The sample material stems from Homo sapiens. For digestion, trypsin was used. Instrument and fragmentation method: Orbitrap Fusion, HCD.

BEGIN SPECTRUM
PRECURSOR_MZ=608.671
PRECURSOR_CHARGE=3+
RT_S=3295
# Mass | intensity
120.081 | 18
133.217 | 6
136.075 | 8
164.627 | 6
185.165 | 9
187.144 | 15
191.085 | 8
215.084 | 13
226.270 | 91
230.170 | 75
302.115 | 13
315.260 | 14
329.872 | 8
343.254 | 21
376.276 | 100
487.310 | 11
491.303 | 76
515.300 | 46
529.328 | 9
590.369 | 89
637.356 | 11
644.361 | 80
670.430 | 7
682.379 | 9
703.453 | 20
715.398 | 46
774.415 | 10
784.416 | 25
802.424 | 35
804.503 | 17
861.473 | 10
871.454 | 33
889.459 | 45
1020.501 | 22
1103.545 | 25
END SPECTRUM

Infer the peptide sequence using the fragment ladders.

The precursor at m/z 608.671, charge 3+, has a neutral mass of 1822.991 Da.

Stepping through the y ions from the C-terminus, beginning from water plus a proton (19.018):
y1 376.276: +357.258 = K(+229.16)
y2 491.303: +115.027 = D
y3 590.369: +99.066 = V
y4 703.453: +113.084 = L/I
y5 804.503: +101.050 = T
MH+ minus the last y ion: 1019.50 = an unassigned stretch

The b ions, taken from the N-terminus, build up from a proton (1.007):
b1 343.254: +342.247 = L/I with the terminal +229.16
b2 529.328: +186.074 = W
b3 644.361: +115.033 = D
b4 715.398: +71.037 = A
b5 802.424: +87.026 = S
b6 889.459: +87.035 = S
b7 1020.501: +131.042 = M

Result: [+229.1629]-IWDASSMTLVDK[+229.1629], 1822.990 Da (calculated). The steps do not tell L from I, so the letters chosen there are not shown by the ladders.

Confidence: high
Matched peaks: 376.276 -> y1 | 590.369 -> y3 | 644.361 -> b3 | 491.303 -> y2 | 230.170 -> cleaved tag | 715.398 -> b4 | 889.459 -> b6 | 802.424 -> b5 | 871.454 -> b6-H2O | 784.416 -> b5-H2O | 1103.545 -> b8-H2O | 1020.501 -> b7 | 343.254 -> b1 | 703.453 -> y4 | 804.503 -> y5 | 315.260 -> a1 | 302.115 -> int(WD) | 529.328 -> b2